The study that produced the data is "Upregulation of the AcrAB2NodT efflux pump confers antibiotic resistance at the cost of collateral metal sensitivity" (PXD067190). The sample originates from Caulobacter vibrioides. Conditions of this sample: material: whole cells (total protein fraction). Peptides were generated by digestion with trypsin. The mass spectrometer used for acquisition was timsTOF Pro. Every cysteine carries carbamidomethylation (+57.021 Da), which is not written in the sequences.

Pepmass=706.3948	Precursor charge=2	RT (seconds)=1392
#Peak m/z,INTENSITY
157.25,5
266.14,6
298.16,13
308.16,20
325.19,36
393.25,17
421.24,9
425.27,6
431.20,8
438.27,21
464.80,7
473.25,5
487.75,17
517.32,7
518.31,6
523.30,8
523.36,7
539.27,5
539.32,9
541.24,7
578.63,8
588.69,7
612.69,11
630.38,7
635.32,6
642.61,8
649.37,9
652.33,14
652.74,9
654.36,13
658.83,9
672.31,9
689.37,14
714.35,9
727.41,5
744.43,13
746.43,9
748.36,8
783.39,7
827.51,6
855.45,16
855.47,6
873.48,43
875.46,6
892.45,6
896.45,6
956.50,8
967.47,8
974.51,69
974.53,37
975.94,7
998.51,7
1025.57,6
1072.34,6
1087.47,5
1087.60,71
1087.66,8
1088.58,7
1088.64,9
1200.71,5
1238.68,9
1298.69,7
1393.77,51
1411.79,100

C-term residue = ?
Residue: arginine (R).

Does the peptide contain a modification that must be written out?
No, none.

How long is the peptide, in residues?
13 residues in total.

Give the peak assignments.
m/z 1411.79: precursor
m/z 1087.60: y(10)
m/z 873.48: y(8)
m/z 974.53: y(9)
m/z 325.19: b(3)
m/z 438.27: b(4)
m/z 308.16: b(3)-NH3
m/z 744.43: y(7)
m/z 539.32: b(5)
m/z 421.24: b(4)-NH3
m/z 649.37: y(12) 2+
m/z 956.50: y(9)-H2O
m/z 517.32: y(5)
m/z 630.38: y(6)
m/z 855.47: y(8)-H2O
m/z 425.27: int PILT
m/z 727.41: y(7)-NH3
m/z 1200.71: y(11)

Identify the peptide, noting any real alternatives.
NPILTENLTGLAR 0.99

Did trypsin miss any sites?
The peptide contains none.

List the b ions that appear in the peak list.
b3, b4 and b5.

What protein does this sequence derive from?
Adenylosuccinate lyase (CA606_09735, A0A290MRY4), residues 273 to 285 (shared; other genes: 1).

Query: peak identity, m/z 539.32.
Assignment for m/z 539.32: b(5), i.e. the first 5 residues (NPILT), charge 1+.